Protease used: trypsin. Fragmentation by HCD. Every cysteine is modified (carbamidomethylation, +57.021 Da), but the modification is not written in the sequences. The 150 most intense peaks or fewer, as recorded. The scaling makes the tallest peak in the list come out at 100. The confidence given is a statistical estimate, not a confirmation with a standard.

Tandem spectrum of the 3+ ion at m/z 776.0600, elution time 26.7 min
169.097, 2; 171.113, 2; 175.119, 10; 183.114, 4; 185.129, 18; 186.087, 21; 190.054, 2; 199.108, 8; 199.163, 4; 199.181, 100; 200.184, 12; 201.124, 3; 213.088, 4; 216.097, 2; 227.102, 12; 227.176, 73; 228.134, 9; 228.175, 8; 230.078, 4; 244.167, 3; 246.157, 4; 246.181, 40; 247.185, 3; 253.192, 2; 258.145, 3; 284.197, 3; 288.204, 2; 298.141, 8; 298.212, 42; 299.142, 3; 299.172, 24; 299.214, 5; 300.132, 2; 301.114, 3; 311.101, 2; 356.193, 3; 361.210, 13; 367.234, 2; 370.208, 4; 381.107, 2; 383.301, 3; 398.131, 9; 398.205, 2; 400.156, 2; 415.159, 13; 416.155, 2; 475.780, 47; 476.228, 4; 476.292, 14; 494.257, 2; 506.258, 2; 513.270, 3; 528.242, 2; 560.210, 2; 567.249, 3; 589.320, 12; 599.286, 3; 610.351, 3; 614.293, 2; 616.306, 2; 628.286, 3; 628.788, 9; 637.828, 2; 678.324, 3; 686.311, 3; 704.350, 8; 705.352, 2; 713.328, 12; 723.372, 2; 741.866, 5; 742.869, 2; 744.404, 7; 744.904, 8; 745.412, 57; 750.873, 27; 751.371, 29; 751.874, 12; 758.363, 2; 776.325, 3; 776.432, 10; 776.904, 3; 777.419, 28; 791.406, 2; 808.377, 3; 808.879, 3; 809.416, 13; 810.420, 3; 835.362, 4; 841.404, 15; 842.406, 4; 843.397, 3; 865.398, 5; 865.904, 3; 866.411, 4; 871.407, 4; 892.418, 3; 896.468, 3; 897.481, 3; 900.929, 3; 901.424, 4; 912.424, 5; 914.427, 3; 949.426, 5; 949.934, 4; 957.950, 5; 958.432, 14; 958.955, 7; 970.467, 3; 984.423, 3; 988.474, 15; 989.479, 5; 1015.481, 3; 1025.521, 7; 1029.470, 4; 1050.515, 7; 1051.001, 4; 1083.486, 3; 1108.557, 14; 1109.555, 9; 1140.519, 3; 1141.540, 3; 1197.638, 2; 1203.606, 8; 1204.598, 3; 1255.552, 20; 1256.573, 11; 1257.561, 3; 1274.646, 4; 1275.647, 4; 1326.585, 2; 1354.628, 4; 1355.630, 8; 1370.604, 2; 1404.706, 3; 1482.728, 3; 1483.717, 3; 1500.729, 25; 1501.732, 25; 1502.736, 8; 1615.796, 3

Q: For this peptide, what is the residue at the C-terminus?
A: Lysine, written K.

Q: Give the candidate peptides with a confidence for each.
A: LIAIN[+0.9840]ANDPEASKFHDIDDVK
Confidence in the match: fairly high
Also possible: LIAINANDPEASKFHDIDDVK as its M+1 isotope, very low; LIAINAN[+0.9840]DPEASKFHDIDDVK, very low

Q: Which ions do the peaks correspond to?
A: 185.129 internal IA, 186.087 internal AN, 199.108 internal PE-CO, 199.181 a2, 200.184 a2 M+1, 213.088 internal DP, 227.102 internal PE, 227.176 b2, 230.078 internal ND, 246.181 y2, 247.185 y2 M+1, 298.141 internal PEA, 298.212 b3, 299.142 internal PEA M+1, 299.214 b3 M+1, 301.114 internal N[+0.9840]AN, 361.210 y3, 476.228 y4, 513.270 internal PEASK, 589.320 y5, 637.828 y11^2+, 704.350 y6, 705.352 y6 M+1, 741.866 y13-H2O^2+, 750.873 y13^2+, 751.371 y13^2+ M+1, 751.874 y13^2+ M+2, 808.377 y14^2+, 808.879 y14^2+ M+1, 809.416 b8-NH3, 810.420 b8-NH3 M+1, 841.404 y7, 842.406 y7 M+1, 865.398 y15^2+, 865.904 y15^2+ M+1, 866.411 y15^2+ M+2, 892.418 y16-NH3^2+, 900.929 y16^2+, 901.424 y16^2+ M+1, 949.426 y17-H2O^2+, 949.934 y17-H2O^2+ M+1, 958.432 y17^2+, 970.467 y8-H2O, 988.474 y8, 989.479 y8 M+1, 1050.515 y19^2+, 1203.606 y10, 1274.646 y11, 1275.647 y11 M+1, 1482.728 y13-H2O, 1500.729 y13, 1501.732 y13 M+1, 1502.736 y13 M+2

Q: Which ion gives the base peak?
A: The signal at m/z 199.181 corresponds to a2, namely the first 2 residues (LI), charge 1+, minus CO.

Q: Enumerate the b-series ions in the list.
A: b2 and b3.

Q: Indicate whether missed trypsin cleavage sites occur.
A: 1 (after K13).

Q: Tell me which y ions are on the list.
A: y2, y3, y4, y5, y6, y7, y8, y10, y11, y13, y14, y15, y16, y17 and y19.